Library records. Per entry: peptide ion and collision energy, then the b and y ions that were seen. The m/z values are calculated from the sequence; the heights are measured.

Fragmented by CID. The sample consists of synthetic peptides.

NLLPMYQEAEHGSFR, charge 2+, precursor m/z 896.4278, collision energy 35
322.1874 1 y2
341.2183 7 b3
402.1934 1 y7++
409.2194 1 y3
438.2711 1 b4
466.2408 5 y4
466.7147 5 y8++
530.7440 1 y9++
569.3116 1 b5
603.2997 10 y5
612.2756 2 y10++
677.7959 1 y11++
726.3223 100 y12++
732.3423 9 y6
732.3749 9 b6
782.8643 29 y13++
803.3795 9 y7
809.3719 1 b14++
839.4063 4 y14++
860.4335 5 b7
932.4221 9 y8
989.4761 2 b8
1060.4806 12 y9
1060.5132 12 b9
1189.5558 2 b10
1223.5439 9 y10
1326.6147 4 b11
1354.5845 2 y11
1383.6361 3 b12
1451.6372 63 y12
1470.6682 1 b13
1564.7213 2 y13
1617.7366 1 b14

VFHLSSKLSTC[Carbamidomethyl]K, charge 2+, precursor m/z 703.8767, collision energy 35
247.1441 1 b2
307.1435 5 y2
336.1792 1 b6++
384.2030 42 b3
400.2267 1 b7++
408.1911 5 y3
412.2207 1 y7++
456.7687 1 b8++
495.2232 13 y4
497.2871 18 b4
500.2847 1 b9++
512.2788 2 y9++
580.8082 100 y10++
584.3191 8 b5
608.3073 13 y5
630.8239 6 b11++
654.3425 23 y11++
671.3511 11 b6
736.4022 8 y6
799.4461 5 b7
823.4342 17 y7
910.4662 61 y8
912.5302 18 b8
999.5622 6 b9
1023.5503 38 y9
1100.6099 3 b10
1160.6093 6 y10
1260.6405 3 b11
1307.6776 1 y11

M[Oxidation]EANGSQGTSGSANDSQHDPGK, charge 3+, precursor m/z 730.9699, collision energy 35
277.0853 20 b2
277.1401 20 y5++
301.1870 42 y3
341.1694 1 y6++
348.1224 16 b3
384.6854 1 y7++
416.2140 3 y4
462.1653 9 b4
499.2203 1 y9++
519.1868 3 b5
534.7389 2 y10++
553.2729 3 y5
606.2188 1 b6
606.7656 7 y12++
650.2816 11 y13++
681.3315 5 y6
700.8055 5 y14++
768.3635 8 y7
791.2988 1 b8
793.3455 8 y16++
836.8615 21 y17++
865.3723 57 y18++
888.3479 4 b18++
892.3465 1 b9
922.3937 97 y19++
945.8614 56 b19++
957.9123 100 y20++
979.3785 1 b10
994.3878 3 b20++
997.4333 5 y9
1022.4335 8 y21++
1022.8985 8 b21++
1036.4000 1 b11
1068.4705 2 y10
1123.4320 1 b12
1155.5026 1 y11
1194.4691 1 b13
1212.5239 1 y12
1299.5560 3 y13
1308.5121 1 b14
1423.5391 2 b15
1457.6251 1 y15
1585.6837 1 y16

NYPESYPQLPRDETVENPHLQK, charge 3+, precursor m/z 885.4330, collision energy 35
263.1608 1 y4++
275.1714 1 y2
278.1135 2 b2
375.1663 1 b3
388.2554 1 y3
433.2299 1 y7++
504.2089 1 b4
525.3143 1 y4
533.2880 1 y9++
591.2409 1 b5
597.8093 1 y10++
622.3671 1 y5
655.3228 1 y11++
673.3304 1 b11++
736.4100 5 y6
754.3043 3 b6
781.8997 9 y13++
795.3652 2 b13++
838.4418 2 y14++
851.3570 4 b7
865.4526 2 y7
902.4710 1 y15++
950.9974 32 y16++
959.9445 2 b16++
964.5211 1 y8
1016.9660 1 b17++
1032.5291 7 y17++
1065.4923 1 b18++
1065.5687 1 y9
1076.0450 11 y18++
1092.4996 1 b9
1134.0219 1 b19++
1140.5664 4 y19++
1189.0928 100 y20++
1189.5524 100 b10
1194.6113 1 y10
1254.5931 1 b21++
1270.6244 1 y21++
1309.6383 1 y11
1345.6536 1 b11
1562.7921 1 y13
1675.8762 1 y14
1690.7708 1 b14

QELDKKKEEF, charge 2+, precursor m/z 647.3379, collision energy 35
258.1085 9 b2
295.1288 8 y2
371.1925 11 b3
404.7318 42 y6++
424.1714 4 y3
486.2195 27 b4
518.7873 55 y8++
552.2664 25 y4
564.7984 100 b9++
583.3086 30 y9++
614.3144 33 b5
680.3614 16 y5
742.4094 18 b6
808.4564 76 y6
923.4833 28 y7
999.5469 1 b8
1036.5674 22 y8
1165.6100 4 y9

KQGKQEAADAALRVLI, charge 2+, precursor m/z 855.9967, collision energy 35
257.1608 1 b2
314.1823 2 b3
344.2544 2 y3
421.2299 1 b8++
442.2773 8 b4
471.2926 1 y9++
500.3555 10 y4
514.2620 2 b10++
570.3358 4 b5
571.3324 5 y11++
606.3226 2 b12++
613.4396 8 y5
635.3617 2 y12++
684.3731 31 b13++
684.4767 31 y6
699.3784 14 b6
699.4092 14 y13++
727.9199 10 y14++
733.9073 18 b14++
755.5138 82 y7
770.4155 8 b7
790.4493 100 b15++
791.9492 35 y15++
841.4526 6 b8

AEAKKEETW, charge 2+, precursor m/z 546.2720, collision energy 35
201.0870 10 b2
205.0972 11 y1
272.1241 2 b3
306.1448 13 y2
329.1819 1 b6++
346.6661 1 y5++
393.7032 1 b7++
400.2191 2 b4
410.7136 2 y6++
435.1874 7 y3
444.2271 11 b8++
446.2322 100 y7++
510.7535 4 y8++
528.3140 20 b5
564.2300 1 y4
657.3566 4 b6
692.3250 15 y5
786.3992 15 b7
820.4199 8 y6
887.4469 13 b8
891.4570 17 y7
1020.4996 1 y8

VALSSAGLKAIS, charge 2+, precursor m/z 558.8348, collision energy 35
171.1128 2 b2
219.1339 4 y2
284.1969 3 b3
290.1711 1 y3
330.2080 1 y7++
371.2289 3 b4
414.2529 4 b9++
417.2400 1 y9++
418.2660 12 y4
449.7715 48 b10++
458.2609 2 b5
473.7820 5 y10++
506.3135 100 b11++
509.3006 1 y11++
529.2980 9 b6
531.3501 6 y5
586.3195 2 b7
588.3715 16 y6
659.4086 8 y7
699.4036 10 b8
746.4407 7 y8
827.4985 8 b9
833.4727 8 y9
898.5356 76 b10
946.5568 4 y10
1011.6197 13 b11
1017.5939 1 y11